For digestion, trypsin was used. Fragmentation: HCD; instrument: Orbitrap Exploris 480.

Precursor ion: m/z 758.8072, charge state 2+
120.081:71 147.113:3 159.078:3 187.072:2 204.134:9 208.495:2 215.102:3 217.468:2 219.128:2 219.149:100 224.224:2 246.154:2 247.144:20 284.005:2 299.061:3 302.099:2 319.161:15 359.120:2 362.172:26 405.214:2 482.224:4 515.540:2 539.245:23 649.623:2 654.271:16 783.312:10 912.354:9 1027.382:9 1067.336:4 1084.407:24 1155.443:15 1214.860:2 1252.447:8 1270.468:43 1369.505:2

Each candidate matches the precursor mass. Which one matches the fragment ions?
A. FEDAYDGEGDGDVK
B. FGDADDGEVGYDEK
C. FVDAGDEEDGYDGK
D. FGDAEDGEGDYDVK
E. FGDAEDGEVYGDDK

C fits best.

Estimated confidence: 99%
Labelled peaks: 120.081: F immonium | 147.113: y1 | 159.078: internal-DA-CO | 187.072: internal-DA | 204.134: y2 | 215.102: internal-VD | 219.149: a2 | 247.144: b2 | 302.099: internal-GDE | 319.161: y3 | 359.120: internal-DAGD | 362.172: b3 | 482.224: y4 | 539.245: y5 | 654.271: y6 | 783.312: y7 | 912.354: y8 | 1027.382: y9 | 1084.407: y10 | 1155.443: y11 | 1252.447: y12-H2O | 1270.468: y12